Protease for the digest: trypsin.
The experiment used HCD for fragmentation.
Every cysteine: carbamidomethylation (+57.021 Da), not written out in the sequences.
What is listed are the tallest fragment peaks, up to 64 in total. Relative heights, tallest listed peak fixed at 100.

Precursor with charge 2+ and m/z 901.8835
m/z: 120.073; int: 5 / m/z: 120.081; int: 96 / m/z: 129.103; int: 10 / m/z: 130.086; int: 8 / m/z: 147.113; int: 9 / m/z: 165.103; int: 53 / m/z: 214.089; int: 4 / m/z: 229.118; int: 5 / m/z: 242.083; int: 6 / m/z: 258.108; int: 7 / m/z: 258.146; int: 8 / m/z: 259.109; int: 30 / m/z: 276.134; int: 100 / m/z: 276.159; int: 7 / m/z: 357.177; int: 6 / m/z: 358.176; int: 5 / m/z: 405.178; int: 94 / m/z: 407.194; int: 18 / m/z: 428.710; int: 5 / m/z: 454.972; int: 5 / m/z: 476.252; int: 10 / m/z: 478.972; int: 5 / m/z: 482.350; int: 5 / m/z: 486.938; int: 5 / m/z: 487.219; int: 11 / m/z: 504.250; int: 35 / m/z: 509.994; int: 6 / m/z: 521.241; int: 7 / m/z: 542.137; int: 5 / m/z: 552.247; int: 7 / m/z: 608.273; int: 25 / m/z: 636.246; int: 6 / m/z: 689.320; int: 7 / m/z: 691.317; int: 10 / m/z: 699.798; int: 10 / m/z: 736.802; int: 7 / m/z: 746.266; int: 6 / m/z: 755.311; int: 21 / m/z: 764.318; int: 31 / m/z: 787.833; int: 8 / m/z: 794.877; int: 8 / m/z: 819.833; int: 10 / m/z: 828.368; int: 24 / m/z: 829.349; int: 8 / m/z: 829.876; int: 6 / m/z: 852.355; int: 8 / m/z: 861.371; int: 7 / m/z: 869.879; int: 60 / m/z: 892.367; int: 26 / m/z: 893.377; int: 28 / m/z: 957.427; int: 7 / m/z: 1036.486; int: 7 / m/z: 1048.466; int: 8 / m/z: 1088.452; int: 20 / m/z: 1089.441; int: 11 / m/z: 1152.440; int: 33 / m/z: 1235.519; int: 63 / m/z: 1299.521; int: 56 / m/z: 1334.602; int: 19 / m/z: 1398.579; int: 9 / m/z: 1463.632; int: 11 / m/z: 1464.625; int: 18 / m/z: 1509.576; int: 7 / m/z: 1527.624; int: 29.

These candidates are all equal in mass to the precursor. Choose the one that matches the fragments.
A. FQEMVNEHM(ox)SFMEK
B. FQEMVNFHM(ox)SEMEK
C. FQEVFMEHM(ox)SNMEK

C.

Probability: 0.99
Annotation:
* 147.113 = y1
* 276.159 = y2
* 407.194 = y3
* 521.241 = y4
* 608.273 = y5
* 755.311 = y6
* 892.367 = y7
* 1152.440 = y9
* 1299.521 = y10
* 1398.579 = y11
* 699.798 = y11++
* 276.134 = b2
* 405.178 = b3
* 504.250 = b4
* 1048.466 = b8
* 1527.624 = b12
* 764.318 = b12++
* 129.103 = y1-H2O
* 130.086 = y1-NH3
* 258.146 = y2-H2O
* 828.368 = y7-CH4SO
* 1088.452 = y9-CH4SO
* 1235.519 = y10-CH4SO
* 1463.632 = y12-CH4SO
* 259.109 = b2-NH3
* 487.219 = b4-NH3
* 1509.576 = b12-H2O
* 819.833 = b13-H2O++
* 476.252 = a4
* 869.879 = prec-CH4SO++
* 893.377 = prec-NH3++
* 229.118 = EV internal
* 258.108 = QE internal
* 357.177 = QEV internal
* 120.081 = F immonium
* 1464.625 = y12-CH4SO 13C